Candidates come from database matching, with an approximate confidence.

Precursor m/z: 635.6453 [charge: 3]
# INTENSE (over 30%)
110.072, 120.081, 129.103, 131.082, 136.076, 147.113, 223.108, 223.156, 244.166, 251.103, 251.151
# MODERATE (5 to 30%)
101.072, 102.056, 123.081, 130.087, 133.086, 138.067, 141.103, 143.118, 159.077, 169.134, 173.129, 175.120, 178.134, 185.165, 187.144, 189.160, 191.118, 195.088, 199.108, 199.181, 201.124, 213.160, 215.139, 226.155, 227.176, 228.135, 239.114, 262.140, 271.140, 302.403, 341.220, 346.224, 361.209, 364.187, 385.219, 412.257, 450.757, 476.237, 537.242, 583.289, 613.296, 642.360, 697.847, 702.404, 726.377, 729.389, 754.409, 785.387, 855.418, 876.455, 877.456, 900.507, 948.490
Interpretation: SALK(gg)M(ox)IM(ox)EELHDVDK
Probability correct: 99%
Other candidates: none in contention
PTMs: a diglycine remnant of ubiquitin on K4, oxidation on M5 and oxidation on M7
Calculated monoisotopic mass: 1903.9019 Da
Precursor mass error: +6.4 ppm
Matched intensity: 33%
Bonds covered: 8 of 14
Protein match: Vacuolar protein sorting-associated protein 41 homolog (VPS41, P49754)
Organism: Homo sapiens
Observed mass: 1903.914 Da
Fragment matches: 110.072 [imm. H], 244.166 [a3], 129.103 [y1-18], 131.082 [a2], 147.113 [y1], 130.087 [y1-17], 159.077 [b2], 262.140 [y2], 476.237 [y4], 613.296 [y5], 361.209 [y3], 102.056 [imm. E], 726.377 [y6], 855.418 [y7]

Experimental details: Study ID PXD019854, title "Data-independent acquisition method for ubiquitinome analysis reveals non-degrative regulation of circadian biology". Sampled organism(s): Homo sapiens. Experimental condition: strain: U2OS; material: cells; treatment: MG132 (proteasome inhibitor); dose: 10 µM; time: 4 h; medium: DMEM with 10% fetal bovine serum; extract: diGly (K-ε-GG) antibody enrichment; fraction: pool P2. The proteins underwent trypsin digestion. Tandem mass spectra were obtained on Q Exactive by means of HCD fragmentation.